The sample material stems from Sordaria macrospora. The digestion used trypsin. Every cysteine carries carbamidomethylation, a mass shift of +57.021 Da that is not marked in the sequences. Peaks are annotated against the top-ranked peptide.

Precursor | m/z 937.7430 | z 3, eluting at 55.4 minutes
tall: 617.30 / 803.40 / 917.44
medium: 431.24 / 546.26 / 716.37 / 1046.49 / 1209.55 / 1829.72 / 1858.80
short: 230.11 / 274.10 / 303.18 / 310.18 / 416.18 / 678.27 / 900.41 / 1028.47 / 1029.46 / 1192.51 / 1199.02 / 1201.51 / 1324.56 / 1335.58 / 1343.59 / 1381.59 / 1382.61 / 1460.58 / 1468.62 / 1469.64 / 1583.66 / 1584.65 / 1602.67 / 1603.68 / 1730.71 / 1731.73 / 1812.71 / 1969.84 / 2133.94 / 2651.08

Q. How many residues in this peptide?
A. 25 residues in total.

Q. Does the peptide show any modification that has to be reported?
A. Yes, modified as follows: deamidation on N12.

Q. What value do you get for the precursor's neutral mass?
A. A neutral mass of 2810.207 Da follows from (m/z − 1.00728) × 3.

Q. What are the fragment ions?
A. 303.18 -> y2 +QR; 431.24 -> y3 +Q; 546.26 -> y4 +D; 617.30 -> y5 +A; 716.37 -> y6 +V; 803.40 -> y7 +S; 917.44 -> y8 +N; 1046.49 -> y9 +E; 1209.55 -> y10 +Y; 1324.56 -> y11 +D; 1381.59 -> y12 +G; 1468.62 -> y13 +S; 1583.66 -> y14 +N[+0.9840]; 1730.71 -> y15 +F; 1858.80 -> y16 +K; 2133.94 -> y18 +FQ; 230.11 -> b3 +AAS; 416.18 -> b5 +GE; 678.27 -> b7 +FD; 1343.59 -> b12; 1602.67 -> b15 +SGD; 900.41 -> y8-17; 1028.47 -> y9-18; 1029.46 -> y9-17; 1192.51 -> y10-17; 1969.84 -> y17-17; 1469.64 -> b14-18; 1584.65 -> b15-18; 274.10 -> internal-SGE; 1603.68 -> b15 13C

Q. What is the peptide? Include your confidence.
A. {"AASGEFDFQKFN[+0.9840]SGDYENSVADQQR": "98%"}

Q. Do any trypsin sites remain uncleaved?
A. 1 in total, after K10.